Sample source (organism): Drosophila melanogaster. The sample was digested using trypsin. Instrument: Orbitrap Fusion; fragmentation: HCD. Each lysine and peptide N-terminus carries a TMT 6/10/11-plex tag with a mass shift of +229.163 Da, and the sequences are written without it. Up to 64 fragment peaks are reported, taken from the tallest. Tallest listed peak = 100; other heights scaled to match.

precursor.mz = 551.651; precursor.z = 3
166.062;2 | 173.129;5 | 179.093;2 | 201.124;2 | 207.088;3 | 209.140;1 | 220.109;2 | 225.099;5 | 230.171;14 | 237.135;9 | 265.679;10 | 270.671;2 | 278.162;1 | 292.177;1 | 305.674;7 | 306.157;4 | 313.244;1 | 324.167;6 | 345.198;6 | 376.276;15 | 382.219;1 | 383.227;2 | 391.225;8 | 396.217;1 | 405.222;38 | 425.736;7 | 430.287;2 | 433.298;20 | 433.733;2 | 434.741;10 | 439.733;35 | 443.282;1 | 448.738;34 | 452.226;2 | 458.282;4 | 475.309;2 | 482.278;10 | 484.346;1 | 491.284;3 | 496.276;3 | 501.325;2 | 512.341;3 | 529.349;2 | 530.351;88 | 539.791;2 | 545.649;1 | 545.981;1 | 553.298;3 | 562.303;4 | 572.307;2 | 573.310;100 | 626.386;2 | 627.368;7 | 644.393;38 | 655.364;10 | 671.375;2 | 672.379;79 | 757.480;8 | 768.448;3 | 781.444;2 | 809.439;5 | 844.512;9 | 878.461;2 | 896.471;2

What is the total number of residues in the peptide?
It has 11 residues.

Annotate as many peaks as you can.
[(376.276, "y1 +K"), (433.298, "y2 +G"), (530.351, "y3 +P"), (265.679, "y3 2+"), (644.393, "y4 +N"), (757.480, "y5 +I"), (844.512, "y6 +S"), (491.284, "y7 2+ +H"), (345.198, "b1 +D"), (458.282, "b2 +I"), (573.310, "b3 +D"), (672.379, "b4 +V"), (809.439, "b5 +H"), (405.222, "b5 2+"), (896.471, "b6 +S"), (448.738, "b6 2+"), (562.303, "b8 2+ +IN"), (512.341, "y3-H2O"), (626.386, "y4-H2O"), (627.368, "y4-NH3"), (482.278, "y7-H2O 2+"), (396.217, "b5-H2O 2+"), (878.461, "b6-H2O"), (439.733, "b6-H2O 2+"), (496.276, "b7-H2O 2+"), (553.298, "b8-H2O 2+"), (430.287, "a2"), (781.444, "a5"), (545.649, "parent-H2O 3+"), (545.981, "parent-NH3 3+"), (173.129, "int. SI-CO"), (201.124, "int. SI"), (207.088, "int. HS-H2O"), (209.140, "int. VH-CO"), (225.099, "int. HS"), (237.135, "int. VH"), (306.157, "int. VHS-H2O"), (324.167, "int. VHS"), (452.226, "int. HSIN"), (230.171, "cleaved tag")]

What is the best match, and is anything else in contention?
1. DIDVHSINPGK (firm)

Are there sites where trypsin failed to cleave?
Zero.

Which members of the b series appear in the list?
b1, b2, b3, b4, b5, b6 and b8.

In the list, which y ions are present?
y1, y2, y3, y4, y5, y6 and y7.

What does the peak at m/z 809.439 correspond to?
The peak at m/z 809.439 is assigned to b5, which represents the first 5 residues (DIDVH), charge 1+.